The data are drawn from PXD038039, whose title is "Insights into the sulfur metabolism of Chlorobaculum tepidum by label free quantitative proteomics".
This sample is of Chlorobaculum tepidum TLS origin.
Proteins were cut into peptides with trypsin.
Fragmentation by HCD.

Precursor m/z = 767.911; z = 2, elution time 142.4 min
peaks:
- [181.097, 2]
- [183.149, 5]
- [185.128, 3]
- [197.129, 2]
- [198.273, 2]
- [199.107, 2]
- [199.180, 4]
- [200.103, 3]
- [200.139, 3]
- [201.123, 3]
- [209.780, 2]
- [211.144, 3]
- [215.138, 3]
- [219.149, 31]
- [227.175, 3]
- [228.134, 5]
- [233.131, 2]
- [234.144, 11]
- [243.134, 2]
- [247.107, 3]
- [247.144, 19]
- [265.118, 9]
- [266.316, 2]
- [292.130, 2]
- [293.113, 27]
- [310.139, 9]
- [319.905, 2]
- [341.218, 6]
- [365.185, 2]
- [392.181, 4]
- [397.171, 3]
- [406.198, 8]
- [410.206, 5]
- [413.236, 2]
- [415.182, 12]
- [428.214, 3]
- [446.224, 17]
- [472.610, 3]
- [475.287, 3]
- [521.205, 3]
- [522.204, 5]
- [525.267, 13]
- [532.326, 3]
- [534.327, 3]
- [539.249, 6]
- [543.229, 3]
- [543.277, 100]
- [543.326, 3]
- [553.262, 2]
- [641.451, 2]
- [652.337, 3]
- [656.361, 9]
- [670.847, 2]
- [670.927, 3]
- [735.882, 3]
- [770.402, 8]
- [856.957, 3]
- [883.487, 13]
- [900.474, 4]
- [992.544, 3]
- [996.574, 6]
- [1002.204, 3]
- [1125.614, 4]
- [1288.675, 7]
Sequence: FVYEILNLPPDSK (confidence 0.99)
Modified residues: none
Calculated monoisotopic mass: 1533.8079 Da
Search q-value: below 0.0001
From protein: Citramalate synthase (leuA-1, Q8KES0)
Location: 273-285
Species: Chlorobaculum tepidum
Observed mass: 1533.807 Da
Peak annotations: 543.28 [y5+], 219.15 [a2+], 293.11 [internal YE], 247.14 [b2+], 446.22 [y4+], 525.27 [y5-H2O+], 883.49 [y8+], 234.14 [y2+], 265.12 [internal YE-CO], 310.14 [internal PPD], 656.36 [y6+], 406.20 [internal YEI], 770.40 [y7+], 1288.68 [y11+], 341.22 [internal ILN], 539.25 [b4+], 996.57 [y9+], 410.21 [b3+], 183.15 [internal LP-CO], 228.13 [internal LN], 199.18 [internal IL-CO], 1125.61 [y10+], 392.18 [internal VYE], 428.21 [y4-H2O+], 215.14 [internal EI-CO], 227.18 [internal IL], 992.54 [b8+], 652.34 [b5+], 200.14 [internal LN-CO], 211.14 [internal LP], 397.17 [internal PPDS], 243.13 [internal EI]